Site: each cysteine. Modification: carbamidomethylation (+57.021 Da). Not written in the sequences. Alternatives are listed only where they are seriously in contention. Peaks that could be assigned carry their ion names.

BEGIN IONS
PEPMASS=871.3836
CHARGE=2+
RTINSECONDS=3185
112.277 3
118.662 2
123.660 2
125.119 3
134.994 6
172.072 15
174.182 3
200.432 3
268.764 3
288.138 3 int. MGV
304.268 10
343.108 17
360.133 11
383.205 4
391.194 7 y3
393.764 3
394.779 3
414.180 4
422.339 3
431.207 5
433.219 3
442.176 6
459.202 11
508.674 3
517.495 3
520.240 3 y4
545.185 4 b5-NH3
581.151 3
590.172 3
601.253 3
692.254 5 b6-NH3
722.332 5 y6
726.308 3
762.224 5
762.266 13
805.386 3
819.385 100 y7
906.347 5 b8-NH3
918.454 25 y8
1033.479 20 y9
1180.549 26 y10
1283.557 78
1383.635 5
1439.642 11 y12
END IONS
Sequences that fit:
- NMGVCFDVPTTESER (confident, 98%)
PTMs: only the fixed ones
Formula: C71H112N20O27S2
Mass error: +4.5 ppm
Matched intensity: 47%
Backbone bonds with an ion: 8 of 14

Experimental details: The sample analysed here came from Homo sapiens. Experimental condition: strain: U2OS; material: cells; extract: SUMO-modified peptides enriched; method: Q Exactive HF, fractionated; fraction: fraction 1. Fragmentation method: HCD.